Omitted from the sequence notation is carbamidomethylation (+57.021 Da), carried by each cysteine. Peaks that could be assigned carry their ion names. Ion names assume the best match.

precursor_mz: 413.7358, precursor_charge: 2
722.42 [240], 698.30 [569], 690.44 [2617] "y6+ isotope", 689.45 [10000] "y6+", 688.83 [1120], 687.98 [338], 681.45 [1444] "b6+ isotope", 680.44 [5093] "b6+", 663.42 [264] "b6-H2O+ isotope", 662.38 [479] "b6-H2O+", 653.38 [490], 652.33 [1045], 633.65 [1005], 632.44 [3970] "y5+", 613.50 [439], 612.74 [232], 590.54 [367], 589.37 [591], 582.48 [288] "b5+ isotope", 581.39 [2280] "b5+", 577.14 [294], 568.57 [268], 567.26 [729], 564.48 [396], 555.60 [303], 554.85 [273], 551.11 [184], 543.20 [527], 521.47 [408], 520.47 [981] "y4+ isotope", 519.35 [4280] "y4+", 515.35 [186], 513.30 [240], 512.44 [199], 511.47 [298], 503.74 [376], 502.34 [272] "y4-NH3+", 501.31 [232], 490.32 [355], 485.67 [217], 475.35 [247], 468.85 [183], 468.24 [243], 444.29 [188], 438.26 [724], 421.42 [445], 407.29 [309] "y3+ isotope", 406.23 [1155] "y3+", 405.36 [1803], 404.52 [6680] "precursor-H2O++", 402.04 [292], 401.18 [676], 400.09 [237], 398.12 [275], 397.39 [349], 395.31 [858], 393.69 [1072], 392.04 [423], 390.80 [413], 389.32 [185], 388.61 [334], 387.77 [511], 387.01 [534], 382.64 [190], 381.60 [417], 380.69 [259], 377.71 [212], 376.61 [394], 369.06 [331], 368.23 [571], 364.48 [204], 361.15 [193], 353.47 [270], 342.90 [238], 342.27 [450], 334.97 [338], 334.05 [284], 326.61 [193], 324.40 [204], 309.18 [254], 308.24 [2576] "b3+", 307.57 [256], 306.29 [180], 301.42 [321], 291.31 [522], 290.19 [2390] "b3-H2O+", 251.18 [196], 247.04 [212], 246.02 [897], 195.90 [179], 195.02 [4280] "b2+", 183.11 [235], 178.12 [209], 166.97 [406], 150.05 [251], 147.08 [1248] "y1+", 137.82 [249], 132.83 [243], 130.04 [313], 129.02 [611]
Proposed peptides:
* HGIICVK: 99%
Mods: only the fixed ones
Molecular formula: C36H63N11O9S
Theoretical neutral mass: 825.4531 Da
Precursor mass error: +4.8 ppm
Share of listed intensity explained: 61%
Cleavages seen: 6 of 6
Order not shown by the fragments: none

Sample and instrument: The sample: organism: Thraustochytrium sp; strain: ATCC 26185; material: cells; treatment: NaCl 0 g/L. Cleavage enzyme: trypsin. Peptide fragmentation: CID. Low-resolution MS/MS; allow 0.5 m/z on fragment masses.